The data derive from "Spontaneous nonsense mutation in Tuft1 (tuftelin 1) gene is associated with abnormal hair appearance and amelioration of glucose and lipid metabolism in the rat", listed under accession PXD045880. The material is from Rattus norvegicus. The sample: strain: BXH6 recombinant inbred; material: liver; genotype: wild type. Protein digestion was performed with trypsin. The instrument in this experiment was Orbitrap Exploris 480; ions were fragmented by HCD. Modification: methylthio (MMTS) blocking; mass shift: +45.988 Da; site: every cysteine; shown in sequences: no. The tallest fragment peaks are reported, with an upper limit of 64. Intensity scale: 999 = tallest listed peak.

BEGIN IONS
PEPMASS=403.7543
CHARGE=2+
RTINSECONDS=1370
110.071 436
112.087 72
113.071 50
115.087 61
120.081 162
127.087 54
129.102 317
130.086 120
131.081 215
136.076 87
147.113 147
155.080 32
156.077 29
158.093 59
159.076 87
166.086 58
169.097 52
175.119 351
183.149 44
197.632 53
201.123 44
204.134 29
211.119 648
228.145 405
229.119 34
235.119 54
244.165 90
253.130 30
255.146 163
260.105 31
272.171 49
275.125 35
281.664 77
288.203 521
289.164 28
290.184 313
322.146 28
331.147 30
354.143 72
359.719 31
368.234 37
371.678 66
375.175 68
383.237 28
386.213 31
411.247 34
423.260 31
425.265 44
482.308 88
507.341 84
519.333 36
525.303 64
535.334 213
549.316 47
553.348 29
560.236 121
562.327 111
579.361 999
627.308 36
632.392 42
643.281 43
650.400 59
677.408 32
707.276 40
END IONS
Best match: RAPLPPR
Match confidence: 0.80
Alternatives: RAPPLPR (0.05)
Two adjacent residues could be the other way round.
Assignments (best match):
y1	175.119
y2	272.171
y4	482.308
y5	579.361
y5++	290.184
y6	650.400
b2	228.145
b5	535.334
b6	632.392
y1-NH3	158.093
y2-NH3	255.146
b2-NH3	211.119
a5	507.341
int AP	169.097
immonium R-NH3	112.087